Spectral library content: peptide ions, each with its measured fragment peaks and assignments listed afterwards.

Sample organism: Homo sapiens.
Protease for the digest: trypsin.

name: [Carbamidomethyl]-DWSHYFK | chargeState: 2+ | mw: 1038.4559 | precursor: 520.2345
200.072,136
224.337,41
225.063,61
225.099,37 = int SH
242.154,47
244.165,77
266.098,39
268.112,62
273.134,65 = int HY-28
279.900,37
294.182,44 = y2
295.187,48
301.131,96 = int HY
314.108,38
317.657,39
331.142,239 = a2
334.997,42
347.171,44
388.165,729 = int SHY
417.692,41
430.188,71
434.214,104 = y6^2
446.166,67 = b3
457.246,244 = y3
461.204,48
476.198,42
483.711,36
497.723,145
498.236,63
503.213,40
508.232,43
509.176,52
510.213,52
511.231,66 = prec-18^2
511.727,81 = prec-17^2
511.798,42
515.276,44
516.308,36
518.274,44
535.232,110 = int SHYF
537.225,59
538.206,216
547.219,37
557.234,66
565.216,79 = b4-18
583.224,321 = b4
584.239,38
594.305,314 = y4
602.239,39
641.252,37
681.335,999 = y5
693.332,38
712.348,89
718.293,121 = a5
746.289,90 = b5
803.289,40
829.490,41
842.515,57
848.337,41
865.449,41
866.350,53
867.404,37
867.423,89 = y6
877.405,113
ID confidence: 85%
Other contenders: D[Carbamidomethyl]WSHYFK (prob. 5%)